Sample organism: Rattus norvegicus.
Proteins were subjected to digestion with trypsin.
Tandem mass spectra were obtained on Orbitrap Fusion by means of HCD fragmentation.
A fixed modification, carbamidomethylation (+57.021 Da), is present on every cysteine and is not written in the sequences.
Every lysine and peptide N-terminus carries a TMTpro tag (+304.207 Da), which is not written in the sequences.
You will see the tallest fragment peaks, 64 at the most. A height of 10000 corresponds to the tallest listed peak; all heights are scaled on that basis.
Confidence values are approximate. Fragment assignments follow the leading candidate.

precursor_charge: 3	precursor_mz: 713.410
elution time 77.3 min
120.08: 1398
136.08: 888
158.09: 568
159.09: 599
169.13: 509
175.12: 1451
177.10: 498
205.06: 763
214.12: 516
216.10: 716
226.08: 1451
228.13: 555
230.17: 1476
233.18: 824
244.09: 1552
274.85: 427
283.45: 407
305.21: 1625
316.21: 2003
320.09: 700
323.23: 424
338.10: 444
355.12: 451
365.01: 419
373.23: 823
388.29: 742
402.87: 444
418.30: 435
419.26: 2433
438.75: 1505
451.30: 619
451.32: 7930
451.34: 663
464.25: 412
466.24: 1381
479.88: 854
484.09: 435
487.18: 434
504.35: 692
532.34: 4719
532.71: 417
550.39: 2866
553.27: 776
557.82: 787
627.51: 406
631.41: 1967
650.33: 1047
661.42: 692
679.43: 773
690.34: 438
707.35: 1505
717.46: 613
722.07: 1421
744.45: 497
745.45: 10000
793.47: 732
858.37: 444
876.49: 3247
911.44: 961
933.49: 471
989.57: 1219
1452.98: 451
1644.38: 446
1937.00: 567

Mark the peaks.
[(214.12, "internal VN"), (216.10, "internal NE-CO"), (226.08, "internal NE-H2O"), (228.13, "internal IN"), (244.09, "internal NE"), (305.21, "whole tag"), (419.26, "b1"), (451.32, "y1"), (487.18, "internal NENE"), (504.35, "a2"), (532.34, "b2"), (550.39, "y2"), (631.41, "b3"), (661.42, "y3-H2O"), (679.43, "y3"), (717.46, "a4"), (745.45, "b4"), (793.47, "y4"), (876.49, "b5"), (989.57, "b6")]

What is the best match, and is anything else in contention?
NIVNMLINENEVK (high)

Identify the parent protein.
Dishevelled associated activator of morphogenesis 2 (Daam2, A0A0G2K988), residues 430 to 442.

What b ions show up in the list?
b1, b2, b3, b4, b5 and b6.